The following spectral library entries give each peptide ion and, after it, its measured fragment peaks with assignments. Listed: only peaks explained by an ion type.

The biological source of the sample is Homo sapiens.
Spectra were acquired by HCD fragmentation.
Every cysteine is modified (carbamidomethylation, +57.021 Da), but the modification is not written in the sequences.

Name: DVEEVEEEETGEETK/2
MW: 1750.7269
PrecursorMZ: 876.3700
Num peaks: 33
187.108 52 a2
215.103 50 b2
229.119 9 VE internal
231.097 3 ET internal
241.082 12 EE-H2O internal
248.161 16 y2
259.093 45 EE internal
340.150 7 VEE-H2O internal
344.146 36 b3
358.163 18 VEE internal
359.193 9 y3-H2O
377.204 14 y3
445.194 6 a4
455.178 10 b4-H2O
473.189 65 b4
487.201 3 EEVE internal
506.248 9 y4
544.263 3 a5
563.269 34 y5
572.259 20 b5
664.318 33 y6
701.300 9 b6
793.360 32 y7
830.344 3 b7
904.389 3 y8-H2O
922.399 37 y8
1033.437 10 y9-H2O
1051.445 44 y9
1162.476 16 y10-H2O
1180.488 100 y10
1279.553 49 y11
1390.586 3 y12-H2O
1408.593 23 y12
How sure: 0.99

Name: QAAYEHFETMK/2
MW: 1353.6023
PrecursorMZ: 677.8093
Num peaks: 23
101.071 13 a1
104.053 19 immonium M
110.072 34 immonium H
120.081 25 immonium F
129.102 83 y1-H2O
130.086 40 y1-NH3
136.076 79 immonium Y
147.113 79 y1
172.108 25 a2
182.092 20 b2-H2O
200.103 21 b2
271.139 15 b3
278.153 14 y2
379.198 19 y3
508.241 11 y4
542.742 11 y8^2
655.311 26 y5
668.802 62 precursor-H2O^2
669.297 100 precursor-NH3^2
792.369 26 y6
921.417 14 y7
1060.432 11 b9-NH3
1084.474 13 y8
How sure: 0.99

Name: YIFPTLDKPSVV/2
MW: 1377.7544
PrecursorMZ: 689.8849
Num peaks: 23
118.087 4 y1
120.081 33 immonium F
136.076 41 immonium Y
171.113 6 PT-CO internal
181.097 4 PT-H2O internal
199.108 8 PT internal
217.134 8 FP-CO internal
244.129 6 DK internal
245.129 8 FP internal
249.160 100 a2
277.155 69 b2
401.239 8 y4
424.223 4 b3
427.219 15 PTLD internal
478.277 34 y9^2
529.336 9 y5
551.811 16 y10^2
555.314 23 PTLDK internal
644.363 8 y6
757.447 9 y7
858.492 14 y8
955.546 39 y9
1102.615 14 y10
How sure: 0.99